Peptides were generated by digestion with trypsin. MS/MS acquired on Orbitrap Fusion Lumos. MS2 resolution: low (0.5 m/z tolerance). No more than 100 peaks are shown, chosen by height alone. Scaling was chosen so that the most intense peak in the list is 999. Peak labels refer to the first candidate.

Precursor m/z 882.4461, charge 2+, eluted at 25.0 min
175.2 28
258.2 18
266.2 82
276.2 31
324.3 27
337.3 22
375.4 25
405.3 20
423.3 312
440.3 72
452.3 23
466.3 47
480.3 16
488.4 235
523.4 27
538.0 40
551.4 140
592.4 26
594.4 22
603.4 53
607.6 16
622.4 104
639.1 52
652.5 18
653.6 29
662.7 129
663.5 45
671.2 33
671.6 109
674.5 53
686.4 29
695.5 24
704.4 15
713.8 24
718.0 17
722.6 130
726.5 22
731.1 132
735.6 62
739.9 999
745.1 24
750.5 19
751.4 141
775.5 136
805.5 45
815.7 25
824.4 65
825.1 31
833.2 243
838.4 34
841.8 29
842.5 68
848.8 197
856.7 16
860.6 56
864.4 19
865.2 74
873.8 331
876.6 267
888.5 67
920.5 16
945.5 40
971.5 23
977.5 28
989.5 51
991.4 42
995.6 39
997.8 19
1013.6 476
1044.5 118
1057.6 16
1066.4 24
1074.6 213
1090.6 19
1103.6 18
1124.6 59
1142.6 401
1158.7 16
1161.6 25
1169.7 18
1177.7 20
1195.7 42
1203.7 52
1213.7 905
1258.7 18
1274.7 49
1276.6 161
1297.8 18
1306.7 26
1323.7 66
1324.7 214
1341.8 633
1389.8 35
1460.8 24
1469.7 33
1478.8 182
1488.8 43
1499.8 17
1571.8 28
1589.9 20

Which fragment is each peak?
175.2 = y1 +R | 276.2 = y2 +T | 375.4 = y3 +V | 488.4 = y4 +L | 603.4 = y5 +D | 674.5 = y6 +A | 775.5 = y7 +T | 876.6 = y8 +T | 1013.6 = y9 +H | 1142.6 = y10 +E | 1213.7 = y11 +A | 1341.8 = y12 +Q | 671.6 = y12^2 | 1478.8 = y13 +H | 739.9 = y13^2 | 833.2 = y14^2 +W | 423.3 = b3 +VWH | 551.4 = b4 +Q | 622.4 = b5 +A | 751.4 = b6 +E | 888.5 = b7 +H | 989.5 = b8 +T | 1090.6 = b9 +T | 1161.6 = b10 +A | 1276.6 = b11 +D | 1389.8 = b12 +L | 1488.8 = b13 +V | 1589.9 = b14 +T | 995.6 = y9-H2O | 1124.6 = y10-H2O | 1195.7 = y11-H2O | 1323.7 = y12-H2O | 1324.7 = y12-NH3 | 662.7 = y12-H2O^2 | 731.1 = y13-H2O^2 | 971.5 = b8-H2O | 1258.7 = b11-H2O | 1571.8 = b14-H2O | 523.4 = a4 | 594.4 = a5 | 873.8 = prec-H2O^2

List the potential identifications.
1. VWHQAEHTTADLVTR, probability 99%

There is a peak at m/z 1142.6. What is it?
The signal at m/z 1142.6 is annotated y10: the last 10 residues (EHTTADLVTR), charge 1+.

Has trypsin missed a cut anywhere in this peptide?
Count: 0.

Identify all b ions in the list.
b3, b4, b5, b6, b7, b8, b9, b10, b11, b12, b13 and b14.

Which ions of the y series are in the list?
y1, y2, y3, y4, y5, y6, y7, y8, y9, y10, y11, y12, y13 and y14.